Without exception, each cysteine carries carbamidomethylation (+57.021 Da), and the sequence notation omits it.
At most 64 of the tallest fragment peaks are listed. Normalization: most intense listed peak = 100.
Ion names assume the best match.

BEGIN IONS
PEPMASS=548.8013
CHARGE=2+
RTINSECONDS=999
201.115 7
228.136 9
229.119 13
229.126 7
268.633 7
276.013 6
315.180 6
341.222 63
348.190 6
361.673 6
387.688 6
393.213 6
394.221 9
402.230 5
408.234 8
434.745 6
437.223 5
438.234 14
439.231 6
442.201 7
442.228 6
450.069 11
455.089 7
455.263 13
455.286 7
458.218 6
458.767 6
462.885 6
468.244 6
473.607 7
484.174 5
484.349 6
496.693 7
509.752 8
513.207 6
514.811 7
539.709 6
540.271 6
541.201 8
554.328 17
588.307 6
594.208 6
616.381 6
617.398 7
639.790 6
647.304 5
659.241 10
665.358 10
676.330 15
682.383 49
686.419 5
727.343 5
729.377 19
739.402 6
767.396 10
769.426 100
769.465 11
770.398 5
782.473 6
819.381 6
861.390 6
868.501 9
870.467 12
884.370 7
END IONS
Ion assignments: y3 (341.222); y4 (455.263); y5 (554.328); y6 (682.383); y7 (769.426); y8 (868.501); y8(2+) (434.745); b2 (229.119); y4-17 (438.234); y6-17 (665.358); int QV (228.136); int QVNP (439.231)
Candidate: DLVSQVNPPK
Est. probability: 0.90
PTMs: none
Molecular formula: C48H81N13O16
Precursor mass error: -4.0 ppm
Matched intensity: 46%
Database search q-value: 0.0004
Observed mass: 1095.588 Da
Stretches of unproven order: D1-L2, P8-K10

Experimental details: The sample was digested using trypsin. Instrument used: timsTOF Pro.